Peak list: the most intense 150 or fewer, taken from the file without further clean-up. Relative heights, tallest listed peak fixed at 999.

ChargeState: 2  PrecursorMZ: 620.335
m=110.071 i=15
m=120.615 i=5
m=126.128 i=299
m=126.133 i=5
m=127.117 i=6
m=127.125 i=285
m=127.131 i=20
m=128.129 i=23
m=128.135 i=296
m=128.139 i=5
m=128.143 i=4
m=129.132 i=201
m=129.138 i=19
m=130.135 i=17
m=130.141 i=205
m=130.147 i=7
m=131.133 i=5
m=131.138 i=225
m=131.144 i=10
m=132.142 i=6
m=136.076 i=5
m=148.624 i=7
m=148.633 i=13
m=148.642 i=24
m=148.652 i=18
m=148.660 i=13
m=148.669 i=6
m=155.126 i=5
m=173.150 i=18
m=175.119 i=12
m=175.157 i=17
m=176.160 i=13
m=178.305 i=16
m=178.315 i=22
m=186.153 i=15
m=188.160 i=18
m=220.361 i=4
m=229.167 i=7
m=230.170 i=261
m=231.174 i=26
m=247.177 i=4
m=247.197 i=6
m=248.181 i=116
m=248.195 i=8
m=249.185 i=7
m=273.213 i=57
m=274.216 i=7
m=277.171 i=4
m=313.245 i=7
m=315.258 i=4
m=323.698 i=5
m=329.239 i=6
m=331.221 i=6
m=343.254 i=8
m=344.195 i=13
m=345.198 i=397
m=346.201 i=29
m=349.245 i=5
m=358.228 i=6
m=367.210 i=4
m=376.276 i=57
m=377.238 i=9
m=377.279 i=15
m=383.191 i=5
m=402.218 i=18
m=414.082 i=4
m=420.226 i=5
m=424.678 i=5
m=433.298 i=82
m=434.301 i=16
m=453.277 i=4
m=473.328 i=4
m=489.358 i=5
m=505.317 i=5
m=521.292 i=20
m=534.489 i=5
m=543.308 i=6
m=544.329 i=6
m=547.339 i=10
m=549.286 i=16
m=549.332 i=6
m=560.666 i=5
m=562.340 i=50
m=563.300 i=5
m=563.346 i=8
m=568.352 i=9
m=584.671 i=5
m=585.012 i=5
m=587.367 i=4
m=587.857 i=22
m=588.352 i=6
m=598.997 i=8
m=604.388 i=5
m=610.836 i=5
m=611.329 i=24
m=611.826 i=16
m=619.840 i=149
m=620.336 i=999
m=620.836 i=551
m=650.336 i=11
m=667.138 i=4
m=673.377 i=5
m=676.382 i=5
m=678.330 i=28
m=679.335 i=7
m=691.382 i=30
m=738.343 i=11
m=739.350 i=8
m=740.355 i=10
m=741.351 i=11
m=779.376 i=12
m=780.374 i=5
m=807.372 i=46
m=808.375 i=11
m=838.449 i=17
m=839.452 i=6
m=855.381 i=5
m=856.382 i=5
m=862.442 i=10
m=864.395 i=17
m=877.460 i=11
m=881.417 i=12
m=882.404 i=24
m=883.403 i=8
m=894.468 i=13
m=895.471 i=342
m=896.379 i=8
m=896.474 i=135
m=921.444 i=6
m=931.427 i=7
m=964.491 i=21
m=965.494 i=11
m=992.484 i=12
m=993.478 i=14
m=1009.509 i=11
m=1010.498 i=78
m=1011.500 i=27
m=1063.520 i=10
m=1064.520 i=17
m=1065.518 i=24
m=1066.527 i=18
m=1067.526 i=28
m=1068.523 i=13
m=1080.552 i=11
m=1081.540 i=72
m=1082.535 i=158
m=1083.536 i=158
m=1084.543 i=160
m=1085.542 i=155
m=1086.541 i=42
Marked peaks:
126.128  reporter
126.133  reporter
127.125  reporter
127.131  reporter
128.129  reporter
128.135  reporter
128.139  reporter
128.143  reporter
129.132  reporter
129.138  reporter
130.135  reporter
130.141  reporter
130.147  reporter
131.133  reporter
131.138  reporter
131.144  reporter
132.142  reporter+i
230.170  cleaved tag
231.174  cleaved tag+i
345.198  b1
346.201  b1+i
376.276  y1
377.279  y1+i
402.218  b2
433.298  y2
434.301  y2+i
521.292  a3
544.329  y3-H2O
549.286  b3
562.340  y3
563.346  y3+i
611.329  parent-H2O(2+)
611.826  parent-H2O(2+)+i
620.336  parent(2+)
620.836  parent(2+)+i
650.336  a4
673.377  y4-H2O
678.330  b4
679.335  b4+i
691.382  y4
779.376  a5
780.374  a5+i
807.372  b5
808.375  b5+i
838.449  y5
839.452  y5+i
864.395  b6
877.460  y6-H2O
895.471  y6
896.474  y6+i
Match: (tmt)-N(deam)GFEEGK(tmt) (confident)
Chemical formula: C49[13C]8H88N10[15N]2O18
Calculated mass: 1238.6549 Da
Intensity explained: 71%
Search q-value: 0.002
From protein: Eukaryotic translation initiation factor 5A-3 (ELF5A-3, Q9C505)
Location: 128-134

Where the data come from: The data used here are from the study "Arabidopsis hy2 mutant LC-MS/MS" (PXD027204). Taxon: Arabidopsis thaliana. Sample conditions: strain: Col-4; material: seedlings; genotype: wild type; medium: half-strength Murashige and Skoog, 1% sucrose, agar; fraction: 5. The proteins underwent trypsin digestion. Run on Orbitrap Fusion Lumos, fragmented with HCD.